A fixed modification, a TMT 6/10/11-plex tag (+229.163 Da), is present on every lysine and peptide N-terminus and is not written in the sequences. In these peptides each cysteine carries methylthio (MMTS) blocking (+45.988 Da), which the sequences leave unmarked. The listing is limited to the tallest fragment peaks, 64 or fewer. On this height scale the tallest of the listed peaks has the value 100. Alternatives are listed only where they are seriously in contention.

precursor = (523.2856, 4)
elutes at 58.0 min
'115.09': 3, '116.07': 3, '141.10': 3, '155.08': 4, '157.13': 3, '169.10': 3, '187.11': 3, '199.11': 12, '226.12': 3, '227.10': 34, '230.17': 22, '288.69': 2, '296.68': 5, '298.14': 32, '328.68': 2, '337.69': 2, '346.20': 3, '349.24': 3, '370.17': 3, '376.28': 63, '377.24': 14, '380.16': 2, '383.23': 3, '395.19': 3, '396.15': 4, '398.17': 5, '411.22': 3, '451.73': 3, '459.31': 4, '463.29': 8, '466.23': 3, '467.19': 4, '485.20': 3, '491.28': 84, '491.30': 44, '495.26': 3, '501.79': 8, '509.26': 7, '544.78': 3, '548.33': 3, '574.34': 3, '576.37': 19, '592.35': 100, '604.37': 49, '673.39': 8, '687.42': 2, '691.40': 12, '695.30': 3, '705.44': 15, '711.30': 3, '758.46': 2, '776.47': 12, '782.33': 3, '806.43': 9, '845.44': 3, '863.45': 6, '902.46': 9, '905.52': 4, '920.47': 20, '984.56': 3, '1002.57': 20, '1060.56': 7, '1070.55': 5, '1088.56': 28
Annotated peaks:
y1 +K	376.28
y2 +D	491.30
y3 +T	592.35
y3++	296.68
y4 +I	705.44
y5 +A	776.47
y6 +E	905.52
y7 +P	1002.57
y7++	501.79
b1 +F	377.24
b2 +N	491.28
b3 +I	604.37
b4 +S	691.40
b5 +N(deam)	806.43
b6 +G	863.45
b7 +G	920.47
b9 +PA	1088.56
y3-H2O	574.34
y4-H2O	687.42
y5-H2O	758.46
y7-H2O	984.56
b4-H2O	673.39
b6-H2O	845.44
b7-H2O	902.46
b9-H2O	1070.55
a1	349.24
a2	463.29
a3	576.37
a9	1060.56
int(PA-CO)	141.10
int(GP)	155.08
int(PA)	169.10
int(PE-CO)	199.11
int(GPA)	226.12
int(PE)	227.10
int(APE)	298.14
int(PAPE)	395.19
int(PEAI)	411.22
int(PAPEA)	466.23
tag ion	230.17
Top candidate: FNISN(deam)GGPAPEAITDK, very high, 99%
Error: +1.7 ppm; Matched intensity: 90%; Cleavages seen: 14 of 15; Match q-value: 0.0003; Source protein: Phosphoglucomutase-1 (Pgm1, Q9D0F9); Position in protein: 131-146; Species: Mus musculus; Measured neutral mass: 2089.113 Da

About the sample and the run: The origin of the sample is Mus musculus. The sample: strain: C57BL/6J; material: quadriceps muscle; extract: TiO2 phosphopeptide enrichment (acetyl-lysine flow-through); sex: male; mixed groups: young, aged, aged + Corylin, pooled reference. The digestion used trypsin. Measurements were performed with Orbitrap Fusion Lumos as the instrument.